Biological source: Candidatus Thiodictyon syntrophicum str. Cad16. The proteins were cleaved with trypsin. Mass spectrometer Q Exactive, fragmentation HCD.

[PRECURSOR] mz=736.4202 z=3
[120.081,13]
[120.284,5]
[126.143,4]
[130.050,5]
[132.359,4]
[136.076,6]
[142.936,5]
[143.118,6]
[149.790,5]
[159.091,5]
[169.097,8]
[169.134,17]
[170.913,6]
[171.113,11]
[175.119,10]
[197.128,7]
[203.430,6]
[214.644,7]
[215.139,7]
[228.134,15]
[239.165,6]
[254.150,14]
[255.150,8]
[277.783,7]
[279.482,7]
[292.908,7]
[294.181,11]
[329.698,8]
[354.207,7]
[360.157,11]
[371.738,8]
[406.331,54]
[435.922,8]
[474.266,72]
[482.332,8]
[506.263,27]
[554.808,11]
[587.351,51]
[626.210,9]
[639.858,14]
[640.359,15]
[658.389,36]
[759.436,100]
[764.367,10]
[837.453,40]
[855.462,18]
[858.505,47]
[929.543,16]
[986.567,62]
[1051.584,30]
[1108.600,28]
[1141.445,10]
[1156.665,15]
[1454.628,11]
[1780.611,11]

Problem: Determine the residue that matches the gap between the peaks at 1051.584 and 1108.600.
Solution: Here the gap is 57.016, a match for glycine (G) with its residue mass of 57.021.

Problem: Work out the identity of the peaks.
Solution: y(1) +R (175.119), y(4) +GLE (474.266), y(5) +L (587.351), y(5)++ (294.181), y(6) +A (658.389), y(6)++ (329.698), y(7) +T (759.436), y(8) +V (858.505), y(9) +A (929.543), y(10) +G (986.567), y(12) +GL (1156.665), b(8) (855.462), b(10) +PV (1051.584), b(11) +G (1108.600), b(8)-H2O (837.453), internal-GL-CO (143.118), internal-PA (169.097), internal-PV-CO (169.134), internal-GL (171.113), internal-PV (197.128), internal-LT (215.139), internal-GLG (228.134), internal-PVG (254.150), internal-PDF (360.157), immonium F (120.081)

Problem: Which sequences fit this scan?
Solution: LPDFPALTPVGLGAVTALGLER
Certainty: near certain
Alternative assignments: none

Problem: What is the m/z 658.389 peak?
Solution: Peak at m/z 658.389, assigned y(6): the last 6 residues (ALGLER), charge 1+.

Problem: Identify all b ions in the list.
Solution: b8, b10 and b11.

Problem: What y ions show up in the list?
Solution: y1, y4, y5, y6, y7, y8, y9, y10 and y12.